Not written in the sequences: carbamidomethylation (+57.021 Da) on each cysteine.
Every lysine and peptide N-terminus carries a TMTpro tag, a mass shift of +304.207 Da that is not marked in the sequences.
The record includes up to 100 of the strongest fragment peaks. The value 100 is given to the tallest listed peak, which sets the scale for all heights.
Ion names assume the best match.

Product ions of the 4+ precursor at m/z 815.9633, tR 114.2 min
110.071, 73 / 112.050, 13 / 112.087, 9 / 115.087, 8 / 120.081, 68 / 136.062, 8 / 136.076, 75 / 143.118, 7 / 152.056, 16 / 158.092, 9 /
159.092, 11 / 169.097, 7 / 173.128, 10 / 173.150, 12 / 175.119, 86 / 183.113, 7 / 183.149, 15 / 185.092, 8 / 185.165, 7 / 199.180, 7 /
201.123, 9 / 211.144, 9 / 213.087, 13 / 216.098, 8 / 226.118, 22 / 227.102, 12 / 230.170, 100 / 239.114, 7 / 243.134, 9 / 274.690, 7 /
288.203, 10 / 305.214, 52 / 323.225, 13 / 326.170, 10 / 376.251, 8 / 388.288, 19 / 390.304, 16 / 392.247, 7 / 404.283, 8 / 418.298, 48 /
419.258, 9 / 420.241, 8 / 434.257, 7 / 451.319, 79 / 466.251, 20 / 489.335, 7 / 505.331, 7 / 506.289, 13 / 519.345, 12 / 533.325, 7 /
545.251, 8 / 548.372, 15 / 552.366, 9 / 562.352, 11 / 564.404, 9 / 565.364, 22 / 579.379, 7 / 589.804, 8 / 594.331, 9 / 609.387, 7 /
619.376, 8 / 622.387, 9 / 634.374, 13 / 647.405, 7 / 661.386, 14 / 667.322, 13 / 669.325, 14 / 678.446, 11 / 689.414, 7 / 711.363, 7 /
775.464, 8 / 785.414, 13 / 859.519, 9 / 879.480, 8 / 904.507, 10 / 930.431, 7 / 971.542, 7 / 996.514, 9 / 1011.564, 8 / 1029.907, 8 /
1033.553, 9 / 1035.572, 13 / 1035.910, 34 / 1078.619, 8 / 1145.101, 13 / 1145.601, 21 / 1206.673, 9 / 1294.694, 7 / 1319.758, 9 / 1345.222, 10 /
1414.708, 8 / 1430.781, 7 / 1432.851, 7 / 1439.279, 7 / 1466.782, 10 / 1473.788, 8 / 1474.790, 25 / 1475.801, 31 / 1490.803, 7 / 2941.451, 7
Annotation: y1 (175.12); y6 (1078.62); y7 (1206.67); y8 (1319.76); y9 (1432.85); b1 (418.30); b2 (519.35); b3 (647.41); b4 (775.46); b5 (904.51); b6 (1033.55); b9^2+ (879.48); b11^2+ (971.54); y1-NH3 (158.09); a1 (390.30); imm R-NH3 (112.09); imm Y (136.08); tag ion (305.21)
Candidate peptides:
#1 ITQQEEKYEAIIQNLEKDR | 99%
Backbone bonds with an ion: 12 of 18
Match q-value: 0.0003
From protein: RB1-inducible coiled-coil protein 1 (RB1CC1, Q8TDY2)
Protein's organism: Homo sapiens
Neutral mass: 3259.824 Da
Stretches of unproven order: K7-E9, N14-D18

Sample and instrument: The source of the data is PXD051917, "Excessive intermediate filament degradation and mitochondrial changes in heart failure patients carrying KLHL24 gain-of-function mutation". Sampled organism(s): Homo sapiens. Proteolysis was carried out with trypsin. The peptide ions were fragmented by HCD; the mass spectrometer was Orbitrap Exploris 480.